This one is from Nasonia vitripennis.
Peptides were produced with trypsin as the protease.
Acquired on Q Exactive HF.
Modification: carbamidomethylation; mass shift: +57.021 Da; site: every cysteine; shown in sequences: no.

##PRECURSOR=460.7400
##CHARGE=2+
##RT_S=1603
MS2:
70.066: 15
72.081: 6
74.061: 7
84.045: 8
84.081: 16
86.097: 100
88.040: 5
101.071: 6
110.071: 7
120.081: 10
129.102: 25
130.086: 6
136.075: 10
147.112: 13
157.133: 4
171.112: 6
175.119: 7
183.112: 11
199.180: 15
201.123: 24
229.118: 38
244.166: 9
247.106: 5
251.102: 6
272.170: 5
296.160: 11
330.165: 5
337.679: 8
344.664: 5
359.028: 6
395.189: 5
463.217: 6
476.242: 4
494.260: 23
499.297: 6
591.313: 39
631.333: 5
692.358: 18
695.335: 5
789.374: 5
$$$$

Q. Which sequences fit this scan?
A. LDTPPSYK (0.99)

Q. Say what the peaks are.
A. 86.10 is immonium L/I, 591.31 is y5, 229.12 is b2, 129.10 is y1-H2O, 201.12 is a2, 494.26 is y4, 692.36 is y6, 84.08 is immonium K-NH3, 70.07 is immonium P, 147.11 is y1, 296.16 is y5^2+, 136.08 is immonium Y, 337.68 is y6-H2O^2+, 74.06 is immonium T, 251.10 is int. SY, 130.09 is y1-NH3, 789.37 is y7-H2O, 330.17 is b3, 88.04 is immonium D, 395.19 is y7-H2O^2+

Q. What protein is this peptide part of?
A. transketolase (100115215, A0A7M7G1J0), residues 308 to 315.